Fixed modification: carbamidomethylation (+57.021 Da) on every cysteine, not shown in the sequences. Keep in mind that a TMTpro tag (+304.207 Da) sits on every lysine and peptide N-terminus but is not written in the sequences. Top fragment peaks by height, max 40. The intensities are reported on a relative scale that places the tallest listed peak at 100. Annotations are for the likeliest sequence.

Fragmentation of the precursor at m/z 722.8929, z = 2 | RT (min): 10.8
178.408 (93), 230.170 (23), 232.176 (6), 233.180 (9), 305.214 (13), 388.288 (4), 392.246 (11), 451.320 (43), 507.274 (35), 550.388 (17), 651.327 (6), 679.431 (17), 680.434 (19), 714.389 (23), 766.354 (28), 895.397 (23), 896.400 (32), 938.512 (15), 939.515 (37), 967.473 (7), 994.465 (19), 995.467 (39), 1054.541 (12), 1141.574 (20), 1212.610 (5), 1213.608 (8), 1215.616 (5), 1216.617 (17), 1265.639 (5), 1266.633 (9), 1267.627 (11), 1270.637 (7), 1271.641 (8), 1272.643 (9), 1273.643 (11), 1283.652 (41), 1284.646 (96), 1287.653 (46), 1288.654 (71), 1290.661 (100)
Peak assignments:
* 451.320 = y1 +K
* 550.388 = y2 +V
* 679.431 = y3 +E
* 938.512 = y6 +GSD
* 392.246 = b1 +S
* 507.274 = b2 +D
* 651.327 = b4 +GS
* 766.354 = b5 +D
* 895.397 = b6 +E
* 994.465 = b7 +V
* 305.214 = whole tag
Top candidate: SDGSDEVK - 99%
Calculated mass: 1443.7702 Da
Error: +0.7 ppm
From protein: Protein SGT1 homolog (SUGT1, Q9Y2Z0)
Position in protein: 318-325
Cleavage: one end was not made by the enzyme

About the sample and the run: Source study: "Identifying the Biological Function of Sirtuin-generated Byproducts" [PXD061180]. Sample source (organism): Homo sapiens. The sample: strain: HCT116; material: cell lysate; extract: soluble fraction after 48-58 °C heat gradient; multiplexed treatments: water control, O-acetyl-ADP-ribose, ADP-ribose, nicotinamide, NAD, AMP (1 mM each). The enzyme used for digestion was trypsin. The instrument in this experiment was Orbitrap Fusion Lumos; ions were fragmented by HCD.